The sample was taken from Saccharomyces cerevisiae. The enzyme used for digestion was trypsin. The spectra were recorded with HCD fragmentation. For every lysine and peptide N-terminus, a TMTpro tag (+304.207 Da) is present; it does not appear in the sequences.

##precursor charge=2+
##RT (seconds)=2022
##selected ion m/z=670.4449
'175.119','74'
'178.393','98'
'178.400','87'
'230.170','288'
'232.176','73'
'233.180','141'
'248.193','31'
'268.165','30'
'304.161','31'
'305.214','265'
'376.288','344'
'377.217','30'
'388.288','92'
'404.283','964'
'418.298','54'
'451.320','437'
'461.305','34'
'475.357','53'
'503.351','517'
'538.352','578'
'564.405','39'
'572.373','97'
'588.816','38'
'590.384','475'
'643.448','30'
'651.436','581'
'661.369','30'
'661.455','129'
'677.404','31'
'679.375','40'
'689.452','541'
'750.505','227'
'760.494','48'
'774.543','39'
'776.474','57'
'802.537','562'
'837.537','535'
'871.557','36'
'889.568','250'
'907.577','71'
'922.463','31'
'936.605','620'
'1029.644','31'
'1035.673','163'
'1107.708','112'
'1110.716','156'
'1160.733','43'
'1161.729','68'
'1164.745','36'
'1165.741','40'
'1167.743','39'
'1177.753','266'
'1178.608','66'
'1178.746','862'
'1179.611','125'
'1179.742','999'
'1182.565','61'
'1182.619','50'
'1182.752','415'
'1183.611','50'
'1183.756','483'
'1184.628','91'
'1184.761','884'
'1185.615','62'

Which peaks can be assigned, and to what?
305.214 tag ion | 376.288 a1 | 404.283 b1 | 451.320 y1 | 475.357 a2 | 503.351 b2 | 538.352 y2 | 572.373 b3-H2O | 590.384 b3 | 651.436 y3 | 661.455 a4 | 689.452 b4 | 750.505 y4 | 774.543 a5 | 802.537 b5 | 837.537 y5 | 871.557 b6-H2O | 889.568 b6 | 936.605 y6

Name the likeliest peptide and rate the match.
VVSVLSK [almost certain, 99%]

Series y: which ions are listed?
y1, y2, y3, y4, y5 and y6.

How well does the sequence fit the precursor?
The m/z should be 670.4439 in theory, so the error is +1.5 ppm.